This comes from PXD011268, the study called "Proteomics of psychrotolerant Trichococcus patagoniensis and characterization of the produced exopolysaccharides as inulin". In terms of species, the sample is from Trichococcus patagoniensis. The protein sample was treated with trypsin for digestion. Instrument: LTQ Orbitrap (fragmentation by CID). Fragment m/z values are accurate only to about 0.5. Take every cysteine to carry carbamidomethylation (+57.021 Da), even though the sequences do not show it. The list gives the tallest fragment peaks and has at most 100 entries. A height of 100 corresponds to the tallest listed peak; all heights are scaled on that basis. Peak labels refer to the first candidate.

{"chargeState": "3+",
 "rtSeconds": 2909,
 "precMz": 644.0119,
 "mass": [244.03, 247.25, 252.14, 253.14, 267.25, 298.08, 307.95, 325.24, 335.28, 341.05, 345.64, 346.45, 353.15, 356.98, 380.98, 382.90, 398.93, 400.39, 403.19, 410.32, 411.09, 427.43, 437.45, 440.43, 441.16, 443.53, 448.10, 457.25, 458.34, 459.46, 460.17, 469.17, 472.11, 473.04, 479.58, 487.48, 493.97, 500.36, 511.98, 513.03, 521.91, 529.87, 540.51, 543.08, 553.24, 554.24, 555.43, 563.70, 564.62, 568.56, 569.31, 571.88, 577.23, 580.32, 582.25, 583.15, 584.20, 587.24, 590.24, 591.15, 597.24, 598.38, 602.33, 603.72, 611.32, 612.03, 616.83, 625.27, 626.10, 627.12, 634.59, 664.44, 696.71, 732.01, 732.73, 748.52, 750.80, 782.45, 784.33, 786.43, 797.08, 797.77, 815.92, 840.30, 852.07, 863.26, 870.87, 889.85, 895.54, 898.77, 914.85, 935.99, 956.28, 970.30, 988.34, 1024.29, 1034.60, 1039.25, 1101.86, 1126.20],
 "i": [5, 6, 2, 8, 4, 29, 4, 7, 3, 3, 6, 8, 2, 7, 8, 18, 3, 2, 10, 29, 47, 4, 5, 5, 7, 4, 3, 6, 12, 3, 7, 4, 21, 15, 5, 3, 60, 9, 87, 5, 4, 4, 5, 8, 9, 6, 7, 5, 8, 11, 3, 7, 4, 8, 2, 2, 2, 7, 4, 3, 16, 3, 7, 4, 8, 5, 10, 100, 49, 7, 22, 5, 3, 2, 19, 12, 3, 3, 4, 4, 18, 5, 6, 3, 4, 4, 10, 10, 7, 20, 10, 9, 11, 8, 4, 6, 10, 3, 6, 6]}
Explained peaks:
  244.03 y2
  577.23 y5
  1034.60 y9
  616.83 y11^2
  356.98 b4
  472.11 b5
  298.08 y3-NH3
Matches:
1. VAEGDLIVVETLNFDAPK: 90%
Mods: none | Chemical formula: C87H140N20O29 | Precursor error: +2.3 ppm | Share of listed intensity explained: 8% | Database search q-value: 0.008 | Organism: Trichococcus patagoniensis | Residues whose order the peaks leave open: V1-G4, E10-N13, F14-A16, P17-K18